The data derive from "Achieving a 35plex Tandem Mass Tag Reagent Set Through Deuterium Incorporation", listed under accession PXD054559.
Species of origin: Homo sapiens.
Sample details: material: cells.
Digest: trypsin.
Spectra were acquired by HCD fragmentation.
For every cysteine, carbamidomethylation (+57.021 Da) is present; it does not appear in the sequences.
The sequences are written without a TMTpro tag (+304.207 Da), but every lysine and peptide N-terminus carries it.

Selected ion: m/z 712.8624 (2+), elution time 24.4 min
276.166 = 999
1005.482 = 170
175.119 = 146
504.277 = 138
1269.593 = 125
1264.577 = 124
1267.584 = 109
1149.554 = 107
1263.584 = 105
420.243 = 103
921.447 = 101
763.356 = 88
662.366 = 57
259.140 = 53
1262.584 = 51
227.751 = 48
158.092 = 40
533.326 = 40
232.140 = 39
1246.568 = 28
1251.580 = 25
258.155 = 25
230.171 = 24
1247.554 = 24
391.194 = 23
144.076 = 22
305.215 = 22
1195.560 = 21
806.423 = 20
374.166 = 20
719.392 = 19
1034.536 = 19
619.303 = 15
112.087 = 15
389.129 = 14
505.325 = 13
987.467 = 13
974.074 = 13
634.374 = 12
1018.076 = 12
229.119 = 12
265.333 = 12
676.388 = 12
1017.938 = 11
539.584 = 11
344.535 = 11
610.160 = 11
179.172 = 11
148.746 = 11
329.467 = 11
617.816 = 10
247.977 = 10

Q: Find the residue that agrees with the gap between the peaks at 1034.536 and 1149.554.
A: Observed 115.018, residue mass 115.027, matched to aspartate (D).

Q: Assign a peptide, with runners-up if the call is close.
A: DLEGSDIDTR (firm)

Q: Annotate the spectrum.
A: 175.119 -> y1 | 276.166 -> y2 | 391.194 -> y3 | 504.277 -> y4 | 619.303 -> y5 | 763.356 -> y7 | 1005.482 -> y9 | 420.243 -> b1 | 533.326 -> b2 | 662.366 -> b3 | 719.392 -> b4 | 806.423 -> b5 | 921.447 -> b6 | 1034.536 -> b7 | 1149.554 -> b8 | 158.092 -> y1-NH3 | 258.155 -> y2-H2O | 259.140 -> y2-NH3 | 374.166 -> y3-NH3 | 987.467 -> y9-H2O | 505.325 -> a2 | 634.374 -> a3 | 229.119 -> internal DI | 389.129 -> internal EGSD | 112.087 -> imm R-NH3 | 305.215 -> cleaved tag

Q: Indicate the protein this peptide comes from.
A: Exportin-2 (CSE1L, P55060), residues 373 to 382.